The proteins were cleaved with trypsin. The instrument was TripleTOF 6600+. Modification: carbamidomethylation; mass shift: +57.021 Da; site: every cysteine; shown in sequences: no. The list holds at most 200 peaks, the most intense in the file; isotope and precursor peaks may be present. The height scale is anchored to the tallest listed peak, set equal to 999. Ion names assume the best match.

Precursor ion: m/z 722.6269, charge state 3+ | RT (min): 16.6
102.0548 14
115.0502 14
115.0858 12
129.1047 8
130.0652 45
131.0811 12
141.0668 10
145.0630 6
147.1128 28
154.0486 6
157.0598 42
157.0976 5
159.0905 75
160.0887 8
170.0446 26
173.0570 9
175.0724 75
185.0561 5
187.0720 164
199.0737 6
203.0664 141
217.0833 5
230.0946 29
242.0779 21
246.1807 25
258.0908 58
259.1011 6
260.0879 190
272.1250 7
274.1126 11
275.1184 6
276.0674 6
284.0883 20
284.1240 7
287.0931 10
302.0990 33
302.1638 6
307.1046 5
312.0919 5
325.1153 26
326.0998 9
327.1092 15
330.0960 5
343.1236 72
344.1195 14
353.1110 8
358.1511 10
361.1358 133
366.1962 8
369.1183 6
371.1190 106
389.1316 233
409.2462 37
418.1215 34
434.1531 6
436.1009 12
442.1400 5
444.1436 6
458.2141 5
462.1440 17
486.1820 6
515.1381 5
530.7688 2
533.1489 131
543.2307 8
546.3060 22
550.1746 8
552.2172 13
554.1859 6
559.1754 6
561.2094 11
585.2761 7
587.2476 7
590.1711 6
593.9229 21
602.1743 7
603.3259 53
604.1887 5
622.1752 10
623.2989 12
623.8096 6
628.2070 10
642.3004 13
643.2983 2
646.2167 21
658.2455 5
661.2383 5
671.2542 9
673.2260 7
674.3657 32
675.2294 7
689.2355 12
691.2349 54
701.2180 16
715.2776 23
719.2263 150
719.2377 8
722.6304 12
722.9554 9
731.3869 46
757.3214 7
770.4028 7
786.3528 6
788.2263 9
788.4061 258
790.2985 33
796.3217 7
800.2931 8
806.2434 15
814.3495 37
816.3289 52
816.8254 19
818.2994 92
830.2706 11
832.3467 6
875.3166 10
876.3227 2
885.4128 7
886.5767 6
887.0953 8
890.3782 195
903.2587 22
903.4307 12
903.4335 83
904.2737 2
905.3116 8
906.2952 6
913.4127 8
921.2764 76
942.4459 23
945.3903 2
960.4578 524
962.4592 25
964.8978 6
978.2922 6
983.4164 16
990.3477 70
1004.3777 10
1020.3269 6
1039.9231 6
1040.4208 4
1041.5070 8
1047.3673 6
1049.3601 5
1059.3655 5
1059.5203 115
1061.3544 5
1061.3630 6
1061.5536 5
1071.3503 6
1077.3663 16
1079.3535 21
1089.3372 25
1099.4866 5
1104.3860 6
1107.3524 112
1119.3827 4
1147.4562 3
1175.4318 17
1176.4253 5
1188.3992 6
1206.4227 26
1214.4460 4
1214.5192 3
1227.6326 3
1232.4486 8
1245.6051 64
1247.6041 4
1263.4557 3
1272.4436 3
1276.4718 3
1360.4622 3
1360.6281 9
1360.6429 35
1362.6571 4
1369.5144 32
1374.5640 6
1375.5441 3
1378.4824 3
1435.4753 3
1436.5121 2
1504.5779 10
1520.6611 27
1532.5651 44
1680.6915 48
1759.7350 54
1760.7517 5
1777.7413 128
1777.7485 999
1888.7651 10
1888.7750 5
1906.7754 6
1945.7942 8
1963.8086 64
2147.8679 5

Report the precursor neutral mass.
M = (m/z − 1.00728) × 3 = 2164.859 Da.

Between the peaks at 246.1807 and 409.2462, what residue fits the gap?
The peaks are 163.0655 apart, matching tyrosine (Y) with residue mass 163.0633.

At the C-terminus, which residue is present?
Lysine (K).

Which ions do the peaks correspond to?
E immonium: 102.05
int GG: 115.05
y1: 147.11
int VG: 157.10
W immonium: 159.09
int DG: 173.06
a2: 175.07
b2-H2O: 185.06
int GE: 187.07
b2: 203.07
int PC-CO: 230.09
b3-H2O: 242.08
y2: 246.18
int PC: 258.09
b3: 260.09
int VGD: 272.13
int CD: 276.07
int DGE-H2O: 284.09
int GEP: 284.12
int DGE: 302.10
y5(2+): 302.16
int GHY: 358.15
a4: 361.14
y7(2+): 366.20
b4-H2O: 371.12
b4: 389.13
y3: 409.25
int PCC: 418.12
int CDW: 462.14
b5: 486.18
int PCCD: 533.15
y4: 546.31
int CDWV: 561.21
y5: 603.33
int CCDW: 622.18
y12(2+): 623.30
b6-H2O: 628.21
b6: 646.22
y6: 674.37
int PCCDW: 719.23
parent(3+): 722.63
y7: 731.39
b7-H2O: 788.23
y8: 788.41
b7: 806.24
int PCCDWV: 818.30
y15-NH3(2+): 832.35
y9-H2O: 885.41
b8-H2O: 903.26
y9: 903.43
b8: 921.28
y10-H2O: 942.45
y17-NH3(2+): 945.39
y10: 960.46
y19(2+): 1039.92
y19(2+) iso1: 1040.42
y11-H2O: 1041.51
y11: 1059.52
a9: 1079.35
b9-H2O: 1089.34
b9: 1107.35
b10-H2O: 1188.40
b10: 1206.42
y12: 1245.61
b11: 1263.46
b12-H2O: 1360.46
y13: 1360.64
b12: 1378.48
b13: 1435.48
y14: 1520.66
y15: 1680.69
y16-H2O: 1759.74
y16-H2O iso1: 1760.75
y16: 1777.74
y17-H2O: 1888.77
y17: 1906.78
y18-H2O: 1945.79
y18: 1963.81

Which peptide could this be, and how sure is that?
SDGEPCCDWVGDGGAGHYVK
Match confidence: 0.99
Next best: none